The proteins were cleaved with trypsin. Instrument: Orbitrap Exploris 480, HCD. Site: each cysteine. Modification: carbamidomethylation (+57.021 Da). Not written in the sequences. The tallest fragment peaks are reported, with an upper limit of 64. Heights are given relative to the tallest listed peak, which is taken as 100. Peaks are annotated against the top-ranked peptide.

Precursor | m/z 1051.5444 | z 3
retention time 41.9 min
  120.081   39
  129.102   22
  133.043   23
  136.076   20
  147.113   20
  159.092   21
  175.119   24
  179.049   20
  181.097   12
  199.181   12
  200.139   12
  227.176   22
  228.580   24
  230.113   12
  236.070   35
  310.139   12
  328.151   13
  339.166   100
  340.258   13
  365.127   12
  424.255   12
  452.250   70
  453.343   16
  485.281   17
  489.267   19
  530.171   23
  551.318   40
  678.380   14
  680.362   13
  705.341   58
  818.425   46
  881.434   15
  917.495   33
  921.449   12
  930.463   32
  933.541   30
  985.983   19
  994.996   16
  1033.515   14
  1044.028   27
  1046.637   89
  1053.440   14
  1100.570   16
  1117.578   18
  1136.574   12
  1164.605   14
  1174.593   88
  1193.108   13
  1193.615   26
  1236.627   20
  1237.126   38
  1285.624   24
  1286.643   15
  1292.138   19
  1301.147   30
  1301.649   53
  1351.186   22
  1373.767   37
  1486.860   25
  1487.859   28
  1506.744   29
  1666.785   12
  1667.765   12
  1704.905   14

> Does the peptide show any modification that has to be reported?
None to report.

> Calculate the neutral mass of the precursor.
(m/z − 1.00728) × 3 = 3151.611 Da.

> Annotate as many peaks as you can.
147.113 -> y1; 489.267 -> y4; 705.341 -> y6; 818.425 -> y7; 917.495 -> y8; 1117.578 -> y10; 1174.593 -> y11; 1506.744 -> y14; 1666.785 -> y15; 227.176 -> b2; 340.258 -> b3; 453.343 -> b4; 933.541 -> b8; 1373.767 -> b12; 1486.860 -> b13; 129.102 -> y1-H2O; 1285.624 -> y12-NH3; 881.434 -> y16-H2O++; 678.380 -> b12-H2O++; 199.181 -> a2; 310.139 -> int. PTE-H2O; 328.151 -> int. PTE; 365.127 -> int. CGF; 120.081 -> Imm-F; 133.043 -> Imm-C(cam); 1487.859 -> b13 13C

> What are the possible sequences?
  LLILIHDDLPTELCGFQGAEVLSENDLK (secure, 99%)

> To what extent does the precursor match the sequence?
Using the theoretical m/z of 1051.5443, one obtains an error of +0.1 ppm.

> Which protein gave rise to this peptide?
Rho guanine nucleotide exchange factor 40 (ARHGEF40, Q8TER5), residues 623 to 650.

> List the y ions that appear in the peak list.
y1, y4, y6, y7, y8, y10, y11, y14 and y15.

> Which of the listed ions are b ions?
b2, b3, b4, b8, b12 and b13.